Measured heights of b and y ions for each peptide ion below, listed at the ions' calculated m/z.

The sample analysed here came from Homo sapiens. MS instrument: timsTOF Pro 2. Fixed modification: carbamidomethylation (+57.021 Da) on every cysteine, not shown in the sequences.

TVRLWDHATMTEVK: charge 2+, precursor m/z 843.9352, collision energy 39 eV
476.271, 82 (y(4));
607.312, 51 (y(5));
771.415, 100 (b(6));
908.474, 82 (b(7));
916.456, 46 (y(8));
1211.599, 99 (b(10));
1441.689, 96 (b(12))

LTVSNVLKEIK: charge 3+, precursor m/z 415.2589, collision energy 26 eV
260.197, 72 (y(2));
389.239, 100 (y(3));
422.269, 95 (y(7) 2+);
515.319, 80 (y(9) 2+);
517.334, 70 (y(4));
565.843, 68 (y(10) 2+);
630.419, 59 (y(5));
729.487, 6 (y(6));
843.530, 73 (y(7));
855.530, 7 (b(8));
930.562, 47 (y(8));
1029.630, 28 (y(9))

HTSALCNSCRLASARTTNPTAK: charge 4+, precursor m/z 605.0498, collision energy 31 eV
239.114, 72 (b(2));
335.652, 67 (b(6) 2+);
397.183, 100 (b(4));
416.250, 44 (y(4));
510.267, 87 (b(5));
559.302, 81 (y(11) 2+);
594.256, 33 (b(10) 2+);
615.844, 77 (y(12) 2+);
631.341, 62 (y(6));
732.389, 40 (y(7));
765.351, 70 (b(14) 2+);
784.341, 7 (b(7));
954.462, 58 (y(17) 2+);
1011.004, 65 (y(18) 2+);
1046.523, 81 (y(19) 2+);
1046.559, 40 (y(10));
1090.039, 46 (y(20) 2+)

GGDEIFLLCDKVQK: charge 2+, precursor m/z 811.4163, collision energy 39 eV
359.120, 100 (b(4));
472.204, 76 (b(5));
617.362, 74 (y(5));
619.272, 64 (b(6));
732.356, 47 (b(7));
777.392, 75 (y(6));
845.440, 55 (b(8));
890.476, 88 (y(7));
1003.560, 51 (y(8));
1005.471, 25 (b(9));
1150.629, 27 (y(9))

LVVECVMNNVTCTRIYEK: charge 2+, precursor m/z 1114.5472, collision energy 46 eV
708.404, 35 (y(5));
831.410, 68 (b(7));
969.482, 100 (y(7));
1059.496, 52 (b(9));
1070.530, 86 (y(8));
1158.565, 67 (b(10));
1283.641, 64 (y(10))

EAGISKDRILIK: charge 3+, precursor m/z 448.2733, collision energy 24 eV
373.281, 24 (y(3));
379.250, 30 (y(6) 2+);
443.298, 33 (y(7) 2+);
486.814, 100 (y(8) 2+);
542.311, 20 (b(10) 2+);
543.356, 34 (y(9) 2+);
571.866, 62 (y(10) 2+);
598.854, 34 (b(11) 2+);
607.385, 31 (y(11) 2+);
701.346, 8 (b(7));
757.493, 24 (y(6));
972.620, 19 (y(8))

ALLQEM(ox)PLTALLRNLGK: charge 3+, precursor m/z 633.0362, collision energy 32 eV
298.213, 44 (b(3));
317.218, 49 (y(3));
426.271, 36 (b(4));
431.261, 58 (y(4));
598.380, 61 (y(11) 2+);
671.897, 46 (y(12) 2+);
700.446, 38 (y(6));
702.349, 12 (b(6));
736.419, 58 (y(13) 2+);
800.448, 100 (y(14) 2+);
813.531, 20 (y(7));
856.990, 56 (y(15) 2+);
875.998, 56 (b(16) 2+);
985.615, 39 (y(9));
1098.699, 45 (y(10));
1195.752, 32 (y(11));
1197.655, 9 (b(11))

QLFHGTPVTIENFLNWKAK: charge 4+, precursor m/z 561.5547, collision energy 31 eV
346.245, 57 (y(3));
453.763, 71 (y(7) 2+);
491.261, 99 (b(9) 2+);
526.277, 46 (b(4));
532.324, 62 (y(4));
575.306, 55 (y(9) 2+);
583.299, 40 (b(5));
646.367, 78 (y(5));
669.346, 23 (b(12) 2+);
682.372, 90 (y(11) 2+);
684.346, 74 (b(6));
731.906, 100 (y(12) 2+);
759.451, 99 (y(6));
780.433, 76 (y(13) 2+);
880.468, 27 (b(8));
906.520, 45 (y(7));
981.515, 65 (b(9));
1020.562, 31 (y(8));
1094.599, 62 (b(10));
1149.605, 39 (y(9));
1262.689, 31 (y(10));
1337.685, 22 (b(12));
1363.737, 49 (y(11));
1462.805, 48 (y(12))

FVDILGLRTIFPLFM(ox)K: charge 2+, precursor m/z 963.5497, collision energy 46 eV
294.148, 55 (y(2));
362.171, 100 (b(3));
475.255, 23 (b(4));
554.301, 16 (y(4));
588.339, 34 (b(5));
651.353, 45 (y(5));
798.422, 34 (y(6));
914.546, 53 (b(8));
1012.554, 42 (y(8));
1015.594, 19 (b(9));
1128.678, 60 (b(10));
1168.655, 24 (y(9));
1275.746, 42 (b(11));
1281.739, 28 (y(10));
1338.760, 29 (y(11));
1372.799, 22 (b(12));
1451.844, 34 (y(12));
1485.883, 10 (b(13));
1632.951, 11 (b(14))

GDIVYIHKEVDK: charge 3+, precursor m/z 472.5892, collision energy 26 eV
378.206, 42 (y(6) 2+);
434.748, 44 (y(7) 2+);
490.251, 24 (y(4));
516.280, 75 (y(8) 2+);
565.814, 100 (y(9) 2+);
618.346, 43 (y(5));
622.356, 30 (y(10) 2+);
635.327, 32 (b(11) 2+);
755.405, 32 (y(6));
868.489, 64 (y(7));
1031.552, 26 (y(8))